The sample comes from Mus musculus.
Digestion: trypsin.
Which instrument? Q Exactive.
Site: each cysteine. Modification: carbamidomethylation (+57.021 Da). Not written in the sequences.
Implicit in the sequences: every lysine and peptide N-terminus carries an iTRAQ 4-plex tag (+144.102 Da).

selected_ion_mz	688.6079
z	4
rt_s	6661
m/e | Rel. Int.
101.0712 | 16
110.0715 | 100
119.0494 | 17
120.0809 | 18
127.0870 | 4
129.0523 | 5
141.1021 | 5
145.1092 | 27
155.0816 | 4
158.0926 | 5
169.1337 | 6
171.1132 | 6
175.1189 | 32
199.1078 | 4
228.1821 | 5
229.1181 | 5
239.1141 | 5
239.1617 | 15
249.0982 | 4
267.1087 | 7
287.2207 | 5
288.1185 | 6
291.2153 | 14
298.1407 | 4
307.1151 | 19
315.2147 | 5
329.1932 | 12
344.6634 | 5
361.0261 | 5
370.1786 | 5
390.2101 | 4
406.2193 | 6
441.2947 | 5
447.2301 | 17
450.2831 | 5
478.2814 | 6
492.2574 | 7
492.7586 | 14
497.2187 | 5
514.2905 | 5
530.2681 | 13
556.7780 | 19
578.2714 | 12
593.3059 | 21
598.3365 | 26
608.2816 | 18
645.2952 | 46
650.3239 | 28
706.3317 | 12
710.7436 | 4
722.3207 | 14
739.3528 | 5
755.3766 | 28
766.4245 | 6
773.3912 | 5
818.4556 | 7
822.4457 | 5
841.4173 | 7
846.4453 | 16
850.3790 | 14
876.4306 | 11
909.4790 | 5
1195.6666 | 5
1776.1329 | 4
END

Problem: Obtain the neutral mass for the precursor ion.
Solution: Neutral mass = 4 × (m/z − 1.00728) = 2750.402 Da.

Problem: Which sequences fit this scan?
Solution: {"NFSDNQLQEGKNVIGLQMGTNR": 0.99}

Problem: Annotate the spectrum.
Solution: 175.12 [y1]; 390.21 [y3]; 447.23 [y4]; 578.27 [y5]; 706.33 [y6]; 876.43 [y8]; 766.42 [y13++]; 406.22 [b2]; 608.28 [b4]; 722.32 [b5]; 850.38 [b6]; 158.09 [y1-NH3]; 344.66 [y6-H2O++]; 593.31 [y11-NH3++]; 822.45 [y14-NH3++]; 101.07 [immonium Q]; 120.08 [immonium F]; 145.11 [whole tag]

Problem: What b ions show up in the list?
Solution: b2, b4, b5 and b6.

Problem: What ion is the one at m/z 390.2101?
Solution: Peak m/z 390.2101 -> y3: the last 3 residues (TNR), charge 1+.

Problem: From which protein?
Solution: Transgelin-2 (Tagln2, Q9WVA4), residues 161 to 182.